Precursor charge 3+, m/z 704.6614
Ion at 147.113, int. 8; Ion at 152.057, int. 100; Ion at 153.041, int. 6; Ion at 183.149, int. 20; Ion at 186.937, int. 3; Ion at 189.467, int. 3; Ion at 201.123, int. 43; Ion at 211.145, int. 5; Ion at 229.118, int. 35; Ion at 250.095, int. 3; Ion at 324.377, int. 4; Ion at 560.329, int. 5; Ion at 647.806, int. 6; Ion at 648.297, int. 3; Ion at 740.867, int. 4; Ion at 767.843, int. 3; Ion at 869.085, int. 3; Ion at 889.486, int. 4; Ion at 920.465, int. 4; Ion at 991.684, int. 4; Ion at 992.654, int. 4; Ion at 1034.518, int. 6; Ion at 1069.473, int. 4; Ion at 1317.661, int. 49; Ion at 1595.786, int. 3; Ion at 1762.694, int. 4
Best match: VESGDGSYPSVNTC[Carbamidomethyl]VHYLK
Confidence: 0.90
Modifications: carbamidomethylation on C14
Molecular formula: C91H138N24O32S
Theoretical neutral mass: 2110.9630 Da
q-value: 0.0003
Protein: E3 ubiquitin-protein ligase hecd-1 (hecd-1, V6CLA2)
Residues: 2604-2622
Neutral mass: 2110.962 Da
Order not shown by the fragments: V1-E2, S3-S7, P9-V11, T13-L18
Annotation: 1317.661 y11+ | 201.123 a2+ | 229.118 b2+ | 147.113 y1+ | 1034.518 y8+ | 740.867 y12++ | 920.465 y7+

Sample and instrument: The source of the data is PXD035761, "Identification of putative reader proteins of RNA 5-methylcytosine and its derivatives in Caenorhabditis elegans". The sample was prepared from Caenorhabditis elegans. Sample conditions: material: whole worm lysate, RNA bait pulldown; time: gravid adult; medium: NGM plates with E. coli HB101. Peptides were generated by digestion with trypsin. Acquisition instrument: Q Exactive. The peak lists were processed by MaxQuant, which moves fragments of known charge to their 1+ m/z.